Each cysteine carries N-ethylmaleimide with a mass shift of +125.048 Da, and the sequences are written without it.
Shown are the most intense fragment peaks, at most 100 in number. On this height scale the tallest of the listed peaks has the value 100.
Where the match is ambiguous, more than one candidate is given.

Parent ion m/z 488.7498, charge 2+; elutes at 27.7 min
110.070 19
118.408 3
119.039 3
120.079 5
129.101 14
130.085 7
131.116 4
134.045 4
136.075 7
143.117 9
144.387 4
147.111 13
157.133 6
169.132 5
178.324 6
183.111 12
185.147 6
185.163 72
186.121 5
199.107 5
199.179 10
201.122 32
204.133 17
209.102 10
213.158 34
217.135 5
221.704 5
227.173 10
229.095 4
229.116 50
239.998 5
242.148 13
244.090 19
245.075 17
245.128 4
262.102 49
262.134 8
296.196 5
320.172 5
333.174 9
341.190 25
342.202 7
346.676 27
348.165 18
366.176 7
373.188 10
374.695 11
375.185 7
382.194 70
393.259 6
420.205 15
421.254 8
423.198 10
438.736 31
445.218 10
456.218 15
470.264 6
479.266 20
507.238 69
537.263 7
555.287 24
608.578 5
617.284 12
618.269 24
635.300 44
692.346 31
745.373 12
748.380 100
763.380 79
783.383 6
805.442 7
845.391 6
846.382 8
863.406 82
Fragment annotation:
mz,ion
147.111,y1
333.174,y3
420.205,y4
507.238,y5
635.300,y6
748.380,y7
374.695,y7++
863.406,y8
229.116,b2
342.202,b3
470.264,b4
129.101,y1-H2O
130.085,y1-NH3
617.284,y6-H2O
618.269,y6-NH3
366.176,y7-NH3++
845.391,y8-H2O
846.382,y8-NH3
423.198,y8-H2O++
201.122,a2
Plausible peptides:
* LDLQSSADK - 0.99
Modifications: none
Calculated monoisotopic mass: 975.4873 Da
Precursor error: -2.3 ppm
Share of listed intensity explained: 39%
Cleavages seen: 7 of 8
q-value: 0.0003
Precursor neutral mass: 975.485 Da

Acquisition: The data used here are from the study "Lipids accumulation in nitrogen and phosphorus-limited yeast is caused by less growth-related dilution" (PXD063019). The study's record names Yarrowia lipolytica and Rhodotorula toruloides. Digestion: trypsin. These are HCD spectra.